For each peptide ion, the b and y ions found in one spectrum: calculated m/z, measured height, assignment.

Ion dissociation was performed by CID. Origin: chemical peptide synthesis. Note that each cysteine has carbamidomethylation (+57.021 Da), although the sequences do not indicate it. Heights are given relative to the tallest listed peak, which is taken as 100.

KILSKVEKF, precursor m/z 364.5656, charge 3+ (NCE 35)
moz=121.597 | i=2 | ann=b2 2+
moz=147.594 | i=1 | ann=y2 2+
moz=166.086 | i=10 | ann=y1
moz=178.139 | i=1 | ann=b3 2+
moz=221.655 | i=1 | ann=b4 2+
moz=242.186 | i=1 | ann=b2
moz=261.650 | i=1 | ann=y4 2+
moz=294.181 | i=5 | ann=y2
moz=325.697 | i=3 | ann=y5 2+
moz=335.237 | i=2 | ann=b6 2+
moz=355.270 | i=2 | ann=b3
moz=369.213 | i=5 | ann=y6 2+
moz=399.758 | i=2 | ann=b7 2+
moz=423.224 | i=13 | ann=y3
moz=425.755 | i=73 | ann=y7 2+
moz=442.302 | i=3 | ann=b4
moz=482.297 | i=100 | ann=y8 2+
moz=522.292 | i=15 | ann=y4
moz=570.397 | i=5 | ann=b5
moz=650.387 | i=2 | ann=y5
moz=669.466 | i=1 | ann=b6
moz=737.419 | i=9 | ann=y6
moz=798.508 | i=3 | ann=b7
moz=850.503 | i=1 | ann=y7

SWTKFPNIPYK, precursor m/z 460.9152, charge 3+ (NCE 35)
moz=147.113 | i=1 | ann=y1
moz=204.118 | i=1 | ann=y3 2+
moz=252.134 | i=1 | ann=b4 2+
moz=260.660 | i=1 | ann=y4 2+
moz=274.119 | i=15 | ann=b2
moz=310.176 | i=1 | ann=y2
moz=325.668 | i=1 | ann=b5 2+
moz=366.208 | i=1 | ann=y6 2+
moz=374.195 | i=1 | ann=b6 2+
moz=375.166 | i=1 | ann=b3
moz=407.229 | i=5 | ann=y3
moz=439.742 | i=1 | ann=y7 2+
moz=487.758 | i=1 | ann=b8 2+
moz=503.790 | i=3 | ann=y8 2+
moz=520.313 | i=1 | ann=y4
moz=536.285 | i=1 | ann=b9 2+
moz=554.313 | i=100 | ann=y9 2+
moz=617.816 | i=16 | ann=b10 2+
moz=634.356 | i=1 | ann=y5
moz=647.353 | i=2 | ann=y10 2+
moz=650.330 | i=1 | ann=b5
moz=731.409 | i=2 | ann=y6
moz=747.382 | i=1 | ann=b6
moz=861.425 | i=1 | ann=b7
moz=878.477 | i=3 | ann=y7
moz=974.509 | i=1 | ann=b8
moz=1006.572 | i=1 | ann=y8
moz=1107.620 | i=1 | ann=y9

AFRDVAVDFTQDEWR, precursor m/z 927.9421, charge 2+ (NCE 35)
moz=361.198 | i=17 | ann=y2
moz=375.214 | i=2 | ann=b3
moz=380.211 | i=1 | ann=b7 2+
moz=437.725 | i=1 | ann=b8 2+
moz=490.241 | i=26 | ann=y3
moz=491.225 | i=3 | ann=y7 2+
moz=511.259 | i=1 | ann=b9 2+
moz=561.783 | i=1 | ann=b10 2+
moz=589.309 | i=2 | ann=b5
moz=598.273 | i=1 | ann=y9 2+
moz=605.268 | i=2 | ann=y4
moz=660.346 | i=3 | ann=b6
moz=683.325 | i=1 | ann=y11 2+
moz=733.326 | i=2 | ann=y5
moz=740.839 | i=1 | ann=y12 2+
moz=747.847 | i=1 | ann=b13 2+
moz=759.415 | i=7 | ann=b7
moz=818.889 | i=4 | ann=y13 2+
moz=834.374 | i=5 | ann=y6
moz=874.442 | i=100 | ann=b8
moz=892.424 | i=6 | ann=y14 2+
moz=981.442 | i=78 | ann=y7
moz=1021.510 | i=3 | ann=b9
moz=1096.469 | i=14 | ann=y8
moz=1122.558 | i=2 | ann=b10
moz=1195.538 | i=7 | ann=y9
moz=1250.616 | i=3 | ann=b11
moz=1266.575 | i=9 | ann=y10
moz=1365.643 | i=51 | ann=y11
moz=1480.670 | i=7 | ann=y12
moz=1494.686 | i=23 | ann=b13
moz=1636.771 | i=1 | ann=y13
moz=1680.765 | i=4 | ann=b14
moz=1783.840 | i=1 | ann=y14

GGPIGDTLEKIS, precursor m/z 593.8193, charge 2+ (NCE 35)
moz=212.103 | i=3 | ann=b3
moz=219.134 | i=10 | ann=y2
moz=325.187 | i=10 | ann=b4
moz=347.229 | i=13 | ann=y3
moz=382.208 | i=5 | ann=b5
moz=403.219 | i=1 | ann=y7 2+
moz=476.271 | i=18 | ann=y4
moz=484.756 | i=38 | ann=b10 2+
moz=488.271 | i=2 | ann=y9 2+
moz=497.235 | i=12 | ann=b6
moz=536.798 | i=33 | ann=y10 2+
moz=541.298 | i=100 | ann=b11 2+
moz=565.309 | i=94 | ann=y11 2+
moz=598.283 | i=2 | ann=b7
moz=690.403 | i=6 | ann=y6
moz=711.367 | i=7 | ann=b8
moz=805.430 | i=7 | ann=y7
moz=840.410 | i=21 | ann=b9
moz=862.452 | i=21 | ann=y8
moz=968.505 | i=44 | ann=b10
moz=975.536 | i=1 | ann=y9
moz=1072.589 | i=1 | ann=y10
moz=1081.589 | i=4 | ann=b11
moz=1129.610 | i=1 | ann=y11

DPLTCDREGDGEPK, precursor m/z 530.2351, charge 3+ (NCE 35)
moz=187.108 | i=1 | ann=y3 2+
moz=213.087 | i=5 | ann=b2
moz=244.166 | i=14 | ann=y2
moz=273.132 | i=1 | ann=y5 2+
moz=326.171 | i=13 | ann=b3
moz=366.164 | i=1 | ann=y7 2+
moz=373.208 | i=1 | ann=y3
moz=427.219 | i=9 | ann=b4
moz=429.692 | i=4 | ann=b7 2+
moz=430.230 | i=10 | ann=y4
moz=444.215 | i=9 | ann=y8 2+
moz=494.214 | i=10 | ann=b8 2+
moz=501.728 | i=17 | ann=y9 2+
moz=545.257 | i=2 | ann=y5
moz=580.238 | i=5 | ann=b10 2+
moz=581.743 | i=47 | ann=y10 2+
moz=587.249 | i=3 | ann=b5
moz=602.278 | i=4 | ann=y6
moz=632.267 | i=100 | ann=y11 2+
moz=673.270 | i=25 | ann=b12 2+
moz=688.809 | i=59 | ann=y12 2+
moz=731.321 | i=4 | ann=y7
moz=737.336 | i=3 | ann=y13 2+
moz=858.377 | i=1 | ann=b7
moz=887.422 | i=1 | ann=y8
moz=987.420 | i=1 | ann=b8
moz=1044.442 | i=1 | ann=b9
moz=1345.532 | i=1 | ann=b12

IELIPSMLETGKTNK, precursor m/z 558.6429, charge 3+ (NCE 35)
moz=243.134 | i=12 | ann=b2
moz=261.156 | i=1 | ann=y2
moz=274.164 | i=1 | ann=y5 2+
moz=324.687 | i=1 | ann=y6 2+
moz=356.218 | i=7 | ann=b3
moz=362.203 | i=1 | ann=y3
moz=389.209 | i=1 | ann=y7 2+
moz=445.751 | i=1 | ann=y8 2+
moz=469.302 | i=4 | ann=b4
moz=490.298 | i=1 | ann=y4
moz=511.271 | i=1 | ann=y9 2+
moz=547.320 | i=1 | ann=y5
moz=566.355 | i=1 | ann=b5
moz=603.313 | i=29 | ann=y11 2+
moz=648.367 | i=1 | ann=y6
moz=653.387 | i=1 | ann=b6
moz=659.855 | i=15 | ann=y12 2+
moz=707.387 | i=1 | ann=b13 2+
moz=716.397 | i=100 | ann=y13 2+
moz=764.408 | i=1 | ann=b14 2+
moz=777.410 | i=1 | ann=y7
moz=780.919 | i=14 | ann=y14 2+
moz=784.427 | i=1 | ann=b7
moz=890.494 | i=1 | ann=y8
moz=897.511 | i=1 | ann=b8
moz=1021.535 | i=1 | ann=y9
moz=1026.554 | i=1 | ann=b9
moz=1108.567 | i=1 | ann=y10
moz=1127.602 | i=1 | ann=b10
moz=1184.623 | i=1 | ann=b11
moz=1205.620 | i=1 | ann=y11
moz=1318.703 | i=1 | ann=y12